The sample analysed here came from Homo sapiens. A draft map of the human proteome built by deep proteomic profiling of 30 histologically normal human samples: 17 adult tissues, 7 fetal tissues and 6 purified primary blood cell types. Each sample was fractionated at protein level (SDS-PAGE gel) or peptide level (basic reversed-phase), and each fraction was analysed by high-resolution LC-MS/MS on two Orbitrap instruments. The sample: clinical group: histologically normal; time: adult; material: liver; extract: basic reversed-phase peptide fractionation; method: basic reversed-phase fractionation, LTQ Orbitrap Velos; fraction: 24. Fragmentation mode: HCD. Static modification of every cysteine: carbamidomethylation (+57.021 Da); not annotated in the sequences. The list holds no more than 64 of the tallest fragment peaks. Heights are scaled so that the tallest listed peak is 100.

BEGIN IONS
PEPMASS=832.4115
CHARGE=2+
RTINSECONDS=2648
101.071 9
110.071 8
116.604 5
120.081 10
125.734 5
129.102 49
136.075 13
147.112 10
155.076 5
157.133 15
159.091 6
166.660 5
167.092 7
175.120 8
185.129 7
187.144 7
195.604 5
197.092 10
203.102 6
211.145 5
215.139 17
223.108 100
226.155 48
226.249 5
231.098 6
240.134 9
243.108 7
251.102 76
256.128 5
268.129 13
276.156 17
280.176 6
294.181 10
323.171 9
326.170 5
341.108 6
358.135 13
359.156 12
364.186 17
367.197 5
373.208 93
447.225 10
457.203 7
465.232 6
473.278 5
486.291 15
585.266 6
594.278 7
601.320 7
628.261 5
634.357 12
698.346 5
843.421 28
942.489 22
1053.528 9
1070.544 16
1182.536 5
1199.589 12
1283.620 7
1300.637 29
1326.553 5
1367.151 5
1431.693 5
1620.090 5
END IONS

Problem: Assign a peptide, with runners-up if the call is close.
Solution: SYLTEQVNQDLPKE
Estimated confidence: 0.99

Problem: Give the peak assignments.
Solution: 101.07 -> immonium Q, 136.08 -> immonium Y, 187.14 -> int(LT-CO), 203.10 -> int(TE-CO), 211.15 -> int(LP), 215.14 -> int(LT), 223.11 -> a2, 226.16 -> int(PK), 231.10 -> int(TE), 243.11 -> int(NQ), 251.10 -> b2, 276.16 -> y2, 326.17 -> int(DLP), 358.14 -> int(NQD), 359.16 -> int(TEQ), 364.19 -> b3, 373.21 -> y3, 447.23 -> b4-H2O, 457.20 -> int(VNQD), 465.23 -> b4, 486.29 -> y4, 594.28 -> b5, 601.32 -> y5, 843.42 -> y7, 942.49 -> y8, 1053.53 -> y9-NH3, 1070.54 -> y9, 1199.59 -> y10, 1283.62 -> y11-NH3, 1300.64 -> y11

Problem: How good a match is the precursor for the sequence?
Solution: Compared with the calculated m/z (832.4123), the error amounts to -1.0 ppm.

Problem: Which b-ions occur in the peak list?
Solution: b2, b3, b4 and b5.

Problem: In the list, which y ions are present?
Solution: y2, y3, y4, y5, y7, y8, y9, y10 and y11.

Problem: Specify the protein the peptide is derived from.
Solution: Phosphoenolpyruvate carboxykinase [GTP], mitochondrial (PCK2, Q16822), residues 612 to 625.